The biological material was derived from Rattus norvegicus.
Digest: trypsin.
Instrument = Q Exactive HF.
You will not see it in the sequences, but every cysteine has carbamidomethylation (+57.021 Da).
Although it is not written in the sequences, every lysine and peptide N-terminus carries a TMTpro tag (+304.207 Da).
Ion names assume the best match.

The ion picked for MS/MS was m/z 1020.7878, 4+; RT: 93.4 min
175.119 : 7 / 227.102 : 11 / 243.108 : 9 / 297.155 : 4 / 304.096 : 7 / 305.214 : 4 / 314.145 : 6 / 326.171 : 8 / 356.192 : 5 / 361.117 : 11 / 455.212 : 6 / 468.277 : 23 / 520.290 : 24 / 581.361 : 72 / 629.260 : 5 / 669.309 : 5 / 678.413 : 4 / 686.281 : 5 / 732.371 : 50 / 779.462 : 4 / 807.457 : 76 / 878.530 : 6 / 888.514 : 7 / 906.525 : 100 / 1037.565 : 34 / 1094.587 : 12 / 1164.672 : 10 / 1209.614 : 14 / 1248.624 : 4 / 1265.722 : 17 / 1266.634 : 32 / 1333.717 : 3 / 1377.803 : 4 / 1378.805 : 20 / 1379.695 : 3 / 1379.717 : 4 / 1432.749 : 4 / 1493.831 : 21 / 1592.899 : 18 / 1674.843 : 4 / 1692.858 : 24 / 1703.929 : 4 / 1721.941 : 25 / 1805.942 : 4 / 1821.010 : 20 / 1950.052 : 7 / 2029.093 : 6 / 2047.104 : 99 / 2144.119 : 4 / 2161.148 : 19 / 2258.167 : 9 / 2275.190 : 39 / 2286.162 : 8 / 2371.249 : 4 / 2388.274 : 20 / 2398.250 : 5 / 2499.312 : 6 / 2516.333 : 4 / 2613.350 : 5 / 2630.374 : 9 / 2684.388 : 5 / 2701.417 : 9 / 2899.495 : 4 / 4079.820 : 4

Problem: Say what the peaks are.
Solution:
175.12  y1
520.29  y4
732.37  y6
1164.67  y7
1265.72  y8
1378.81  y9
1493.83  y10
1592.90  y11
1721.94  y12
1821.01  y13
1950.05  y14
2047.10  y15
2161.15  y16
2275.19  y17
2388.27  y18
2516.33  y19
2630.37  y20
2701.42  y21
468.28  b1
581.36  b2
678.41  b3
807.46  b4
906.53  b5
1037.57  b6
1094.59  b7
1209.61  b8
1266.63  b9
1379.72  b10
1692.86  b13
1805.94  b14
1703.93  y12-H2O
2029.09  y15-H2O
2144.12  y16-NH3
2258.17  y17-NH3
2371.25  y18-NH3
2499.31  y19-NH3
2613.35  y20-NH3
2684.39  y21-NH3
888.51  b5-H2O
1248.62  b9-H2O
1432.75  b11-H2O
1674.84  b13-H2O
779.46  a4
878.53  a5
227.10  internal PE
243.11  internal NQ
304.10  internal MGD
314.15  internal ANQ
326.17  internal PEV
356.19  internal NQI
361.12  internal MGDG
455.21  internal PEVE
629.26  internal PEVMGD
669.31  internal PEVEVD
305.21  whole tag

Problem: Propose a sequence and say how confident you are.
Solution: YLPEVMGDGLANQINNPEVEVDITKPDMTIR
Match confidence: 0.99

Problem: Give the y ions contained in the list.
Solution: y1, y4, y6, y7, y8, y9, y10, y11, y12, y13, y14, y15, y16, y17, y18, y19, y20 and y21.

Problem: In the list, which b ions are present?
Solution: b1, b2, b3, b4, b5, b6, b7, b8, b9, b10, b13 and b14.

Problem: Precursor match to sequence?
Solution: A theoretical m/z of 1020.7874 puts the error at +0.4 ppm.

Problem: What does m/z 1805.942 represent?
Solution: m/z 1805.942 represents b14, namely the first 14 residues (YLPEVMGDGLANQI), charge 1+.